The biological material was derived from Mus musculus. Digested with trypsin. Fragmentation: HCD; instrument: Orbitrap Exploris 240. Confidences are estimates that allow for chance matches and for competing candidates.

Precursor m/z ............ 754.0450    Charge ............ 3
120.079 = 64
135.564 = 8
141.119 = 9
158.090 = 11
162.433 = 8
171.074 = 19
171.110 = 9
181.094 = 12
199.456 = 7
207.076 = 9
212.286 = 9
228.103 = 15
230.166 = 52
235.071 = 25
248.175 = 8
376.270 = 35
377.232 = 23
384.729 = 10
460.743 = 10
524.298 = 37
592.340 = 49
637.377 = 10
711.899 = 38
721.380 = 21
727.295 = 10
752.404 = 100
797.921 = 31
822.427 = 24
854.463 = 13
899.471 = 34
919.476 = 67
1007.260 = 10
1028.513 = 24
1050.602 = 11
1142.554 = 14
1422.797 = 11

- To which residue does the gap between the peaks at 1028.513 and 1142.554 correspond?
  The gap equals 114.041 and corresponds to asparagine (N), which has a residue mass of 114.043.

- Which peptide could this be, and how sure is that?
  (+229.16)-FFLDFENAQPTESEK(+229.16)
Confidence: 99%

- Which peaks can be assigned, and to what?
  m/z 752.40: b4
m/z 919.48: y6
m/z 120.08: immonium F
m/z 230.17: intact tag
m/z 592.34: y3
m/z 524.30: b2
m/z 376.27: y1
m/z 899.47: b5
m/z 1028.51: b6
m/z 822.43: y5
m/z 377.23: b1
m/z 721.38: y4
m/z 1142.55: b7
m/z 637.38: b3

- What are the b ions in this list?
  b1, b2, b3, b4, b5, b6 and b7.

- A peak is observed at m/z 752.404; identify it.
  m/z: 752.404 | Ion: b4 | Description: the first 4 residues (FFLD), charge 1+

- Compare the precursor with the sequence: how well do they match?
  The theoretical m/z is 754.0561, which gives an error of -14.7 ppm.

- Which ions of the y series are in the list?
  y1, y3, y4, y5 and y6.